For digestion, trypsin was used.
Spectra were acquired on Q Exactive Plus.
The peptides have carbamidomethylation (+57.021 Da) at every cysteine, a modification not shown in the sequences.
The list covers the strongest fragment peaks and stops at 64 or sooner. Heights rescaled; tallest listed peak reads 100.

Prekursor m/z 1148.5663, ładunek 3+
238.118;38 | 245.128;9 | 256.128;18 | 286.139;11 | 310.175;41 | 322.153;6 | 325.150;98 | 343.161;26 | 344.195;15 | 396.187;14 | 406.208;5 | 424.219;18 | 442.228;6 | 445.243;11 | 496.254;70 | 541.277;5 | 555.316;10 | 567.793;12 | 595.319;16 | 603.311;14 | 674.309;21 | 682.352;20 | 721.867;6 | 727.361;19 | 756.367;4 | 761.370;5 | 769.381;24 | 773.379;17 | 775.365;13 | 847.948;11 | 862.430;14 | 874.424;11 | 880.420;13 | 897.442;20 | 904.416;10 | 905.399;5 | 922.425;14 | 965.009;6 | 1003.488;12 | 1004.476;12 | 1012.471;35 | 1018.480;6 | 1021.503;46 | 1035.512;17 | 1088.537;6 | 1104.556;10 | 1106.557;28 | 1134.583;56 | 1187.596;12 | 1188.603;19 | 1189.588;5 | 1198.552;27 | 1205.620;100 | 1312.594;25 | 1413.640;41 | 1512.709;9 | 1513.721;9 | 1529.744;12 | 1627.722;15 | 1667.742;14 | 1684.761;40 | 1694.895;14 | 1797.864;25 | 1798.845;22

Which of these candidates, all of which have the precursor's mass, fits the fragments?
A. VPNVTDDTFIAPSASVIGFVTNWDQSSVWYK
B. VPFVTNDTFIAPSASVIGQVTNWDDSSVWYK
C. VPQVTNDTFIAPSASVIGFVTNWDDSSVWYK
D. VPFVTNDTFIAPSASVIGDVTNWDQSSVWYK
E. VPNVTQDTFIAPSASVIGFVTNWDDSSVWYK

D: VPFVTNDTFIAPSASVIGDVTNWDQSSVWYK. How many b and y ions does each candidate match? 11 for A, 14 for B, 5 for C, 20 for D and 5 for E.

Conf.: very strong
What each peak is:
238.118,internal-APS-H2O
245.128,internal-PF
256.128,internal-APS
286.139,internal-IGD
310.175,y2
343.161,internal-PSAS
344.195,b3
442.228,internal-PSASV
445.243,internal-PFVT
496.254,y3
555.316,internal-PSASVI
595.319,y4
674.309,internal-PFVTND
682.352,y5
756.367,b7-NH3
769.381,y6
773.379,b7
874.424,b8
880.420,y7-NH3
897.442,y7
1003.488,b9-H2O
1004.476,b9-NH3
1012.471,y8
1021.503,b9
1134.583,b10
1187.596,b11-H2O
1188.603,b11-NH3
1198.552,y9
1205.620,b11
1312.594,y10
1413.640,y11
1512.709,y12
1513.721,y12 iso1
1529.744,b15-H2O
1627.722,y13
1667.742,y14-NH3
1684.761,y14
1797.864,y15